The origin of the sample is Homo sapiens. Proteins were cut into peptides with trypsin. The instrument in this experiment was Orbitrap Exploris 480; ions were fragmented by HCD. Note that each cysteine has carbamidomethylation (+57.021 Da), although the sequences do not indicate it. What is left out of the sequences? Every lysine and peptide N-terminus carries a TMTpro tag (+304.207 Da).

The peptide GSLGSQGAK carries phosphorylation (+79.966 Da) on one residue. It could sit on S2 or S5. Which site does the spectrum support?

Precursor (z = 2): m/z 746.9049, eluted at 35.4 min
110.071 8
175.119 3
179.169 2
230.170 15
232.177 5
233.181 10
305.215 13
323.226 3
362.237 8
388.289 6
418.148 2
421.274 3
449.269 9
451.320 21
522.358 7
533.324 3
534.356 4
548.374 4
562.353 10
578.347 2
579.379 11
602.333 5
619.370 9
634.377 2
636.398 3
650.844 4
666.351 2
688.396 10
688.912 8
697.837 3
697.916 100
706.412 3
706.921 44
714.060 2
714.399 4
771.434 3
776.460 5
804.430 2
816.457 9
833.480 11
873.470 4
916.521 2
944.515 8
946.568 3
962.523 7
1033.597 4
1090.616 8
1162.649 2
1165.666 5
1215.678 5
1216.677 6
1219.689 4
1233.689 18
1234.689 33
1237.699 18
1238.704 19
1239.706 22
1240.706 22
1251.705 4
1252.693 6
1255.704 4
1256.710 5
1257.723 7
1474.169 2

On the basis of b2 at 449.269 and b4 at 619.370, the site that fits is S5, not S2. With the modification at S5, the peptide reads GSLGS(ph)QGAK.

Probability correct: 99%
What each peak is:
305.215 whole tag
362.237 b1
421.274 a2
449.269 b2
451.320 y1
522.358 y2
534.356 a3
562.353 b3
579.379 y3
619.370 b4
688.396 b5-H3PO4
697.916 p-H3PO4++
776.460 y5-H3PO4
816.457 b6-H3PO4
833.480 y6-H3PO4
873.470 b7-H3PO4
944.515 b8-H3PO4
946.568 y7-H3PO4
1033.597 y8-H3PO4